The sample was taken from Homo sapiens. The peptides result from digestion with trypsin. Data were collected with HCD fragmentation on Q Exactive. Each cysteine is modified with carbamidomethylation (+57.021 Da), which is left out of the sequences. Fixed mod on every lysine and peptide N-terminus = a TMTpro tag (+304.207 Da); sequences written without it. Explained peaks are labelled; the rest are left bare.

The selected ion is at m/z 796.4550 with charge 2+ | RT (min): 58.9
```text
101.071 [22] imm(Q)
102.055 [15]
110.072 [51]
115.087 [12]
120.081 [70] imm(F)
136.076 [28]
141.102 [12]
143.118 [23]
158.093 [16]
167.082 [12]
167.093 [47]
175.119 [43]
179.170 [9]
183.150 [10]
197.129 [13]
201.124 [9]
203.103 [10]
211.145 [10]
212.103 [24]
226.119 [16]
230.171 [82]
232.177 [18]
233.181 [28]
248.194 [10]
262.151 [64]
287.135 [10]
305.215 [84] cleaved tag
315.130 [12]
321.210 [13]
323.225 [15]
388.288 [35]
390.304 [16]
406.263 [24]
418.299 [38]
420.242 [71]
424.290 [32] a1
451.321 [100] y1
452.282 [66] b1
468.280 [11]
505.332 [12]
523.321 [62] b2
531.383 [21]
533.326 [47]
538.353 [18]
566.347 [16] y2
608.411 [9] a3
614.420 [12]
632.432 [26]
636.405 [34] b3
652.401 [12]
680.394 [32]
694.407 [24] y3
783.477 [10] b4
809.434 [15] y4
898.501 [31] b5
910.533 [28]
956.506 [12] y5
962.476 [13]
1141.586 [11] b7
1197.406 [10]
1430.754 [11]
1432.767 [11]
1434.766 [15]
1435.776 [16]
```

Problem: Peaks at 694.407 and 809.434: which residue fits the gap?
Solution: Gap of 115.027 observed, consistent with residue mass 115.027 for aspartate (D).

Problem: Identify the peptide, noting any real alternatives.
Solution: FALFDQDK [near certain, 99%]

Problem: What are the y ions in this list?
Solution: y1, y2, y3, y4 and y5.

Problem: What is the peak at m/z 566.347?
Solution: Ion y2 is the peak at m/z 566.347: the last 2 residues (DK), charge 1+.

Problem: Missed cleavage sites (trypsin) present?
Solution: None were missed.

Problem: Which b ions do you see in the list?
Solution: b1, b2, b3, b4, b5 and b7.